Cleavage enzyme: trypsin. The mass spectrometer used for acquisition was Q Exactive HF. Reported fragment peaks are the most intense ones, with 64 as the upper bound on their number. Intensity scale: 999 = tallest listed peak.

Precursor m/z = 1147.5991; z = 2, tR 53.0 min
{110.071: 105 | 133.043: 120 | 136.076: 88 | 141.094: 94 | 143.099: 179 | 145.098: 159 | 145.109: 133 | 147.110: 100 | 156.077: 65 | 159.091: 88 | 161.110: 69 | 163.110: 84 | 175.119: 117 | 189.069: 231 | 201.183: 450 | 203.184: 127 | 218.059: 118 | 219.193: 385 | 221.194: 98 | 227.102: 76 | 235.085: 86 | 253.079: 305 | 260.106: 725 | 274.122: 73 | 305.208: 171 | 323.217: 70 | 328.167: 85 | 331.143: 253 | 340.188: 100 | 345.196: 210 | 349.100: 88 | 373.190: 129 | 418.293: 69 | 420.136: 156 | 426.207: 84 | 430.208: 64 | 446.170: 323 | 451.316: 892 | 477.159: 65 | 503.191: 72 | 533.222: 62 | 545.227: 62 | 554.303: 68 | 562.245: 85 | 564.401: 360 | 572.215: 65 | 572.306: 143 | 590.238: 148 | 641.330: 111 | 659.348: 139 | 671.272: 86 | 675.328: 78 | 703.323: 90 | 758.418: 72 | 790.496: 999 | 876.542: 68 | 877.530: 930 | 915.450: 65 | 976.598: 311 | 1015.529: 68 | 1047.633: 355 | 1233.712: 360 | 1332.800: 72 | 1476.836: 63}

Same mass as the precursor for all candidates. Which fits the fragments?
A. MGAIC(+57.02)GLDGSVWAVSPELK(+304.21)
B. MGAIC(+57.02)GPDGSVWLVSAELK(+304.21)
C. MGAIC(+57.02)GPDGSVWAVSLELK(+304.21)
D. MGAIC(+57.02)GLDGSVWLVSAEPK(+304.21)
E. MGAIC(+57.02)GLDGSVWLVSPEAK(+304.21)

Answer: A, MGAIC(+57.02)GLDGSVWAVSPELK(+304.21). b and y ion matches: 14 for A, 7 for B, 7 for C, 11 for D and 11 for E.

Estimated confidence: almost certain
Fragment annotation: y1 at 451.32, y2 at 564.40, y4 at 790.50, y5 at 877.53, y6 at 976.60, y7 at 1047.63, y8 at 1233.71, y11 at 1476.84, b2 at 189.07, b3 at 260.11, b4 at 373.19, b5 at 533.22, b6 at 590.24, b7 at 703.32, a4 at 345.20, a6 at 562.25, a7 at 675.33, C(+57.02)G internal at 218.06, PE internal at 227.10, IC(+57.02) internal at 274.12, IC(+57.02)G internal at 331.14, PEL internal at 340.19, GSVW internal at 430.21, C(+57.02)GLD internal at 446.17, immonium C(cam) at 133.04, immonium W at 159.09